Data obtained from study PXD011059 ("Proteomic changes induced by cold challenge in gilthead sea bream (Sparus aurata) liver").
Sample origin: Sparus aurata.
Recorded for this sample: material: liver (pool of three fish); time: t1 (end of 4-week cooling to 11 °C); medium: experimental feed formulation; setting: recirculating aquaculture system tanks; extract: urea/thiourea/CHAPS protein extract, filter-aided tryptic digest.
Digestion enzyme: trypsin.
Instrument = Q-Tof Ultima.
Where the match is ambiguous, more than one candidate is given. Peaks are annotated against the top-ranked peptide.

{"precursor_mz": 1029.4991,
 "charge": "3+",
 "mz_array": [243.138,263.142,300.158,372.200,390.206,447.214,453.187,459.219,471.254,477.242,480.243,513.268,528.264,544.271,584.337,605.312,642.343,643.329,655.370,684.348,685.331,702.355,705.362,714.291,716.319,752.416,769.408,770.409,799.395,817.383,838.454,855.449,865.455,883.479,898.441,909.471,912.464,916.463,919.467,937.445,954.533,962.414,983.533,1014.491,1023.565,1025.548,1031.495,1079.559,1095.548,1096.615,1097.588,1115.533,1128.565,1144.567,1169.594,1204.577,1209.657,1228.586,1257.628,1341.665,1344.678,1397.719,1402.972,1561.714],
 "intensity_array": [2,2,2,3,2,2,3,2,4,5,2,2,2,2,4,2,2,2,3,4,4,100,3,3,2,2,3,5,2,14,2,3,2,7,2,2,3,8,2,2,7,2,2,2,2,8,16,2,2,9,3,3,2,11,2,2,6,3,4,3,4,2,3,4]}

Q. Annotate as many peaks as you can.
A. 300.158 int. IDA; 372.200 y3-H2O; 390.206 y3; 471.254 b4; 477.242 y4; 584.337 b5; 684.348 y7-H2O; 685.331 y7-NH3; 702.355 y7; 770.409 b7; 817.383 y8; 883.479 b8; 898.441 y9-H2O; 916.463 y9; 954.533 b9; 1025.548 b10; 1031.495 y10; 1079.559 b11-NH3; 1096.615 b11; 1144.567 y11; 1257.628 y12; 1344.678 y13; 1561.714 y15

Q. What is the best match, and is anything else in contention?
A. NKEVIDAIAAAISGTAGC(cam)SLLDVDPGASTNR (prob. 0.99)

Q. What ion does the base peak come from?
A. What appears at m/z 702.355 is y7, namely the last 7 residues (PGASTNR), charge 1+.

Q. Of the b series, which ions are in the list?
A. b4, b5, b7, b8, b9, b10 and b11.